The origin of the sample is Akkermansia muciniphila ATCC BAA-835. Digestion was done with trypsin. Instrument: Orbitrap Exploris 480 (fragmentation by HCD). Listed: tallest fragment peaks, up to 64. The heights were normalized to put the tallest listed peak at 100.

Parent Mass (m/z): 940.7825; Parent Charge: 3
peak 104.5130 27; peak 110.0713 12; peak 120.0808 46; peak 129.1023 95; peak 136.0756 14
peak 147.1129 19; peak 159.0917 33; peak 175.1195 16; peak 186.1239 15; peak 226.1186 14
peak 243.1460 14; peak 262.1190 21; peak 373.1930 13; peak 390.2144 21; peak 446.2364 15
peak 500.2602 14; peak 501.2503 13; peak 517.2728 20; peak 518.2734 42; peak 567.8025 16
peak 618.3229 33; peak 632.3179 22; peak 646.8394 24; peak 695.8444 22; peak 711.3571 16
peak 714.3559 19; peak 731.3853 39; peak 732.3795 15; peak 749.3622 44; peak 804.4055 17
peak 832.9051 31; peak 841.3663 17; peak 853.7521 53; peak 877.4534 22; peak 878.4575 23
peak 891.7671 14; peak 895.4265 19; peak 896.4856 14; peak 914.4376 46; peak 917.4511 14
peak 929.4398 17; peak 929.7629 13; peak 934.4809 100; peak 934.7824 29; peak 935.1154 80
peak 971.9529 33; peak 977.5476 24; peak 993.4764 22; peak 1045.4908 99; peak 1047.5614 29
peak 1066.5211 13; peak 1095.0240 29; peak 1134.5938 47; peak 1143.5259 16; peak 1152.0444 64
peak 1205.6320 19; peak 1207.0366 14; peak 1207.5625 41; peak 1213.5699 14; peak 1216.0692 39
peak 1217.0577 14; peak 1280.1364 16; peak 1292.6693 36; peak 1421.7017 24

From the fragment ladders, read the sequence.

The precursor's neutral mass is 2819.326 Da, given m/z 940.7825 and charge 3+.

y-ion series, C-terminus onward, starting at 19.018 (water plus a proton):
y1 147.1129: +128.0951 = K
y? 446.2364: +299.1235 = unidentified residues
y? 517.2728: +71.0364 = A
y? 618.3229: +101.0501 = T
y? 749.3622: +131.0393 = M
y? 877.4534: +128.0912 = K
y? 934.4809: +57.0275 = G
y? 1047.5614: +113.0805 = L/I
y? 1134.5938: +87.0324 = S
y? 1205.6320: +71.0382 = A
y? 1292.6693: +87.0373 = S
y? 1421.7017: +129.0324 = E
Beyond the last y ion, up to the whole peptide (MH+): 1398.63 = unidentified residues

For the b series, read from the N-terminus and start from a proton (1.007):
b2 262.1190: +261.1117 = tentatively F + N, order unknown
b3 390.2144: +128.0954 = K
b4 518.2734: +128.0590 = Q
b5 632.3179: +114.0445 = N
b6 731.3853: +99.0674 = V
b7 878.4575: +147.0722 = F
b8 993.4764: +115.0189 = D
b10 1213.5699: +220.0935 = tentatively G + Y, order unknown

The complement of y 1421.7017 lies 186.07 from b 1213.5699: W

These steps get as far as {261.1117}KQNVFD{220.0935}WESASLGKMTA{299.1235}K, leaving the gaps open. I and L are not distinguished.

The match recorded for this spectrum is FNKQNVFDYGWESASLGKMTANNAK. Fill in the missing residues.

FN accounts for the 261.1117 gap (calc. 261.111).
YG accounts for the 220.0935 gap (calc. 220.085).
NNA accounts for the 299.1235 gap (calc. 299.123).
Its calculated mass is 2819.334 Da, and the precursor gives 2819.326.

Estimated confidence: confident
What each peak is: y9 at 934.4809, y19(2+) at 1045.4908, y1-H2O at 129.1023, prec-NH3(3+) at 935.1154, y21(2+) at 1152.0444, y23(3+) at 853.7521, y11 at 1134.5938, y17(2+) at 914.4376, imm. F at 120.0808, y7 at 749.3622, b4 at 518.2734, y22-NH3(2+) at 1207.5625, b6 at 731.3853, y22(2+) at 1216.0692, y13 at 1292.6693, y6 at 618.3229, imm. W at 159.0917, y18(2+) at 971.9529, y16(2+) at 832.9051, prec-H2O(3+) at 934.7824, y10 at 1047.5614, y20(2+) at 1095.0240, y13(2+) at 646.8394, y14 at 1421.7017, b7 at 878.4575, b8 at 993.4764, b5 at 632.3179, y8 at 877.4534, b2 at 262.1190, b3 at 390.2144, y5 at 517.2728, y1 at 147.1129, b6-NH3 at 714.3559, y12 at 1205.6320, y15(2+) at 804.4055, b20-H2O(2+) at 1143.5259, y14(2+) at 711.3571, y11(2+) at 567.8025, y23(2+) at 1280.1364, internal GK at 186.1239, y4 at 446.2364, y9-NH3 at 917.4511, internal NK at 243.1460, b10 at 1213.5699, imm. Y at 136.0756, b4-H2O at 500.2602, y24(3+) at 891.7671, b3-NH3 at 373.1930, b4-NH3 at 501.2503